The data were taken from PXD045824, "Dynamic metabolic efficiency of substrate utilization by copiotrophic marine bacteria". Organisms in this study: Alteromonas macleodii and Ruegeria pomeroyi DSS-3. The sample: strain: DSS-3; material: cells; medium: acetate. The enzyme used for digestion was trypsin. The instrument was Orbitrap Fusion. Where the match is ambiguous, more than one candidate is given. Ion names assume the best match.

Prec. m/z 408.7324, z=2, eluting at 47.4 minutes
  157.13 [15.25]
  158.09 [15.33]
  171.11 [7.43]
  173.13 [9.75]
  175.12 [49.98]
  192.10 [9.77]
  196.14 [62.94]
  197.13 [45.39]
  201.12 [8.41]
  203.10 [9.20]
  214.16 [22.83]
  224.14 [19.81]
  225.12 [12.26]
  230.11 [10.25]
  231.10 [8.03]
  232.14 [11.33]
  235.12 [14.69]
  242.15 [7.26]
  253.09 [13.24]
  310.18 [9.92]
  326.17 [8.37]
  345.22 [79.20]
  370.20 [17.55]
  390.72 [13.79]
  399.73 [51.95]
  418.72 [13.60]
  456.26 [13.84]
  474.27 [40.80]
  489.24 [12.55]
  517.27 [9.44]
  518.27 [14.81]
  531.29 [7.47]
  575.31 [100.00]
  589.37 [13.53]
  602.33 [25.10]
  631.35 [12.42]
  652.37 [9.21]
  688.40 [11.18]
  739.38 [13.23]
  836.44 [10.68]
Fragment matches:
- y1 +R, 175.12
- y3 +GL, 345.22
- y4 +E, 474.27
- y5 +T, 575.31
- y6 +L, 688.40
- b2 +QL, 242.15
- y1-NH3, 158.09
- y4-H2O, 456.26
- b2-H2O, 224.14
- b2-NH3, 225.12
- b3-NH3, 326.17
- a2, 214.16
- prec-H2O++, 399.73
- internal GL, 171.11
- internal TE-CO, 203.10
- internal TE, 231.10
Match: QLTEGLR
Assignment confidence: near certain
Modified residues: none | Matched intensity: 54% | Backbone bonds with an ion: 5 of 6 | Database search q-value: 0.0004 | Taxon: Ruegeria pomeroyi | Precursor neutral mass: 815.450 Da